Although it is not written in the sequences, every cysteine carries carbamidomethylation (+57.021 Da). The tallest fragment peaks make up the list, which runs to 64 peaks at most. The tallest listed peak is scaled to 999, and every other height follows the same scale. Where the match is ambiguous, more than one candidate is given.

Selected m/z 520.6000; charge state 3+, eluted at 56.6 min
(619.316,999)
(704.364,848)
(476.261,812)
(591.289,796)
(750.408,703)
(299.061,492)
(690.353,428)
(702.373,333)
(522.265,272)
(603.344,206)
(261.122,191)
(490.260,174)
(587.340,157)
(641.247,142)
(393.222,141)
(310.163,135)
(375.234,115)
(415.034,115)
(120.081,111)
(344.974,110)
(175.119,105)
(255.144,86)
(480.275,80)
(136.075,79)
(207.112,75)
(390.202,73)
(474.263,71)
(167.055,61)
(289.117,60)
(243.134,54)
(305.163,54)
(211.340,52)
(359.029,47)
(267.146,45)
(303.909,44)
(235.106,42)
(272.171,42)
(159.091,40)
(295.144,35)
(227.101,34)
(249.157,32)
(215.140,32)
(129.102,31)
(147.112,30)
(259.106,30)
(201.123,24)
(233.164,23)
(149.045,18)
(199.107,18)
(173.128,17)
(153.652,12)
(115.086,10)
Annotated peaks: 120.081 -> F immonium, 136.075 -> Y immonium, 175.119 -> y1, 207.112 -> a2, 235.106 -> b2, 305.163 -> y2-NH3, 310.163 -> y5++, 390.202 -> int LEF, 393.222 -> y3, 522.265 -> y4, 619.316 -> y5, 690.353 -> y6
Matches: {"AYLEFFVAPEAFR": "99%"}
Mods: none
Chemical formula: C77H106N16O19
Explained intensity: 29%
Measured neutral mass: 1558.778 Da
Order not shown by the fragments: A1-Y2, L3-V7, A11-F12

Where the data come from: organism=Polytomella sp. SAG 198.80. Sample conditions: strain: SAG 198.80; material: cells; medium: HAP medium with acetate (1 gC/L); time: exponential growth phase. The sample was digested using trypsin. The instrument was Q Exactive HF.